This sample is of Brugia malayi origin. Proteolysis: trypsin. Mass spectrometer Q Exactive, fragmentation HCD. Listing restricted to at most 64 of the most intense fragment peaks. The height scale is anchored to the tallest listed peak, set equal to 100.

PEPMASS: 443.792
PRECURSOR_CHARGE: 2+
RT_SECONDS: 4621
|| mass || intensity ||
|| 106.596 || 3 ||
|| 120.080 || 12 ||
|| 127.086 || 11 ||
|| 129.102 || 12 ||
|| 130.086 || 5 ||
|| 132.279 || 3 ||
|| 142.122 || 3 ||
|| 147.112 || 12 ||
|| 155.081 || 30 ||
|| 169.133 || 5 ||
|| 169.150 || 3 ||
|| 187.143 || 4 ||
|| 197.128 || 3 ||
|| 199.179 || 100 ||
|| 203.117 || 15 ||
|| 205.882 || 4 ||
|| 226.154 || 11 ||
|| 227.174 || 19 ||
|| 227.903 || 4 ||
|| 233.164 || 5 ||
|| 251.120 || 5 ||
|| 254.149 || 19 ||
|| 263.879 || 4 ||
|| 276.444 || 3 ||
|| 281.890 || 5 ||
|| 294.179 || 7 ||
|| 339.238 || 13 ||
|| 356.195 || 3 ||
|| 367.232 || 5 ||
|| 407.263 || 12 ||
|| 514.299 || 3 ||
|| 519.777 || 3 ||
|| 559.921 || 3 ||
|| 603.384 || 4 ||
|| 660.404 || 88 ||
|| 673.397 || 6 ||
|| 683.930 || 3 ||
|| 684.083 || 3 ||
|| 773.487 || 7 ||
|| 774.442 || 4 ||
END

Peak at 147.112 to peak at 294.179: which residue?
The match is phenylalanine (F): gap 147.067, residue mass 147.068.

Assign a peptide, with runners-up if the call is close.
LIGPVLFK
P(correct): 99%

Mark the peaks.
147.112 y1
294.179 y2
407.263 y3
603.384 y5
660.404 y6
773.487 y7
227.174 b2
129.102 y1-H2O
130.086 y1-NH3
199.179 a2
127.086 internal GP-CO
155.081 internal GP
169.133 internal PV-CO
197.128 internal PV
254.149 internal GPV
367.232 internal IGPV
120.080 imm F

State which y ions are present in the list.
y1, y2, y3, y5, y6 and y7.

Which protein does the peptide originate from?
Probable prefoldin subunit 6 (bma-pfd-6, A0A0H5SK16), residues 59 to 66.

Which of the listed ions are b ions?
b2.